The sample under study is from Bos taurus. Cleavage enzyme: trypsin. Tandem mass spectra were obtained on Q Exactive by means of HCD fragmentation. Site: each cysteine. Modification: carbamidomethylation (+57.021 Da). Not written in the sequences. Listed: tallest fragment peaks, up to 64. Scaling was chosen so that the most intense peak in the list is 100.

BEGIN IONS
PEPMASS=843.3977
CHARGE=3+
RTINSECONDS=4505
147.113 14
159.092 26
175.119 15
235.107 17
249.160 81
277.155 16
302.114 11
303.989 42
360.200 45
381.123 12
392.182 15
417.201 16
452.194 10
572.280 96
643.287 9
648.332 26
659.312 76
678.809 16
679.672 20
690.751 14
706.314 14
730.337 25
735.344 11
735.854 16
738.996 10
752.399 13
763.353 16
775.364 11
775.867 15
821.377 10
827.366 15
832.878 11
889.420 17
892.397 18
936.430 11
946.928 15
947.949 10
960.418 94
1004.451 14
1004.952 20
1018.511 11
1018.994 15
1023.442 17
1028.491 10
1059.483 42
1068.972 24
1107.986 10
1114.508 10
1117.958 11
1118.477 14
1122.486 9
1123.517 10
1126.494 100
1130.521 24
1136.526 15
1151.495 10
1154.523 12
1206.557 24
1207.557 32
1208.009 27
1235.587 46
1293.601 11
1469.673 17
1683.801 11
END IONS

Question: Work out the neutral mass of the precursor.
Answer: 2527.171 Da, where the mass equals 3 times (m/z − 1.00728).

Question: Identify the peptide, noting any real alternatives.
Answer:
  LSTDLPGHADEVYAVDWSPDGQR (99%)

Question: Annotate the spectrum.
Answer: y1 = 175.119; y3 = 360.200; y5 = 572.280; y6 = 659.312; y8 = 960.418; y9 = 1059.483; y10 = 1130.521; y11 = 1293.601; b4 = 417.201; b11 = 1136.526; b12 = 1235.587; b14 = 1469.673; b14++ = 735.344; b16 = 1683.801; y7-H2O = 827.366; b15-H2O++ = 775.867; imm(W) = 159.092
Another precursor seems to contribute: LYDEDDLDRLEQMEDSEGTVR (3+), giving b2 = 277.155; b3 = 392.182; y6 = 648.332; y8 = 892.397; y9 = 1023.442; y10 = 1151.495